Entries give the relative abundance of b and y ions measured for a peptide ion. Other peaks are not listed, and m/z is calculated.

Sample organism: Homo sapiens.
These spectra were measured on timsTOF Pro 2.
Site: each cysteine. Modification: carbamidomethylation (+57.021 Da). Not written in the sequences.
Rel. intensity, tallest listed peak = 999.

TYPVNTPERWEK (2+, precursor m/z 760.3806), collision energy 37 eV
276.16 999 y2
362.17 611 b3
462.23 497 y3
676.33 308 b6
844.43 799 y6
945.48 651 y7
1058.53 148 b9
1059.52 999 y8
1158.59 74 y9
1255.64 565 y10
1373.65 160 b11

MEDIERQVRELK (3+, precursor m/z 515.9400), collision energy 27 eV
261.09 175 b2
376.12 154 b3
464.79 365 y7++
529.31 334 y8++
579.29 347 b9++
585.85 462 y9++
643.36 999 y10++
643.81 151 b10++
700.35 269 b11++
707.89 689 y11++
772.47 112 y6
774.35 350 b6

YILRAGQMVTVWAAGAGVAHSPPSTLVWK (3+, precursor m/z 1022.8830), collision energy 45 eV
333.19 761 y2
545.34 661 y4
661.37 999 y12++
725.40 845 y14++
873.46 676 b17++
923.00 407 b18++
927.53 561 y8
1070.56 699 b21++
1232.68 661 b11
1560.84 384 b14

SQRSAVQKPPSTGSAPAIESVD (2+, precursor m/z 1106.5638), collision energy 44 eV
801.40 943 y8
885.49 666 b8
1230.58 592 y13
1324.70 999 b13
1327.64 361 y14

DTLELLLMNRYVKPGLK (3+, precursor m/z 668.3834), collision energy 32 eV
217.08 250 b2
330.17 303 b3
414.27 198 y4
459.21 216 b4
537.82 255 y9++
542.37 83 y5
572.29 234 b5
600.33 188 b10++
603.34 349 y10++
659.89 668 y11++
685.38 250 b6
716.43 999 y12++
772.97 326 y13++
798.46 126 b7
804.50 186 y7
837.49 684 y14++
894.03 542 y15++
929.50 158 b8
1043.54 198 b9
1074.64 207 y9
1205.68 211 y10

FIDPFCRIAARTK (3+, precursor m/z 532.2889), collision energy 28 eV
261.16 290 b2
376.19 330 b3
488.28 324 y8++
546.34 149 y5
561.81 327 y9++
610.34 999 y10++
667.85 983 y11++
724.40 829 y12++

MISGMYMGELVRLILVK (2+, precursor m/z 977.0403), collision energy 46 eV
359.27 230 y3
389.19 769 b4
472.35 619 y4
520.23 452 b5
683.29 404 b6
840.60 380 y7
953.69 619 y8
1113.48 999 b10
1139.75 500 y10
1212.55 769 b11
1270.79 777 y11
1433.85 357 y12

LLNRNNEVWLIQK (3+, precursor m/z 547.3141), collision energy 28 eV
227.18 175 b2
275.17 506 y2
363.21 364 b6++
388.26 255 y3
427.73 208 b7++
501.34 602 y4
570.30 258 b9++
611.36 291 b5
687.42 979 y5
707.38 999 y11++
725.41 149 b6
747.41 423 b12++
763.93 291 y12++
786.49 919 y6
854.45 284 b7
915.53 232 y7
953.52 370 b8
1029.57 235 y8
1139.60 179 b9
1143.62 367 y9
1252.68 271 b10

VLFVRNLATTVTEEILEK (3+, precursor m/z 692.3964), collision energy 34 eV
213.16 114 b2
276.16 145 y2
360.23 94 b3
365.22 98 b6++
389.24 189 y3
421.77 66 b7++
431.23 79 y7++
457.28 67 b8++
459.30 59 b4
480.77 104 y8++
502.32 98 y4
507.81 64 b9++
531.29 64 y9++
558.33 48 b10++
581.81 95 y10++
607.87 67 b11++
615.40 59 b5
617.33 46 y11++
631.37 193 y5
658.39 61 b12++
722.91 57 b13++
729.44 67 b6
760.41 274 y6
787.43 62 b14++
808.95 43 y14++
842.52 130 b7
858.48 158 y15++
861.46 999 y7
913.56 246 b8
932.01 359 y16++
960.52 266 y8
988.56 125 y17++
1014.61 166 b9
1061.57 110 y9
1115.66 209 b10
1162.62 167 y10
1214.73 47 b11
1233.66 62 y11
1315.77 31 b12
1573.86 36 b14

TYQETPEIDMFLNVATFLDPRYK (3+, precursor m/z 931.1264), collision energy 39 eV
265.12 674 b2
522.22 777 b4
563.33 592 y4
623.27 621 b5
662.36 999 y11++
678.36 555 y5
792.43 111 y13++
915.47 666 y15++
1036.53 548 y17++
1039.56 281 y8
1085.06 696 y18++
1135.58 851 y19++
1200.10 903 y20++
1264.13 666 y21++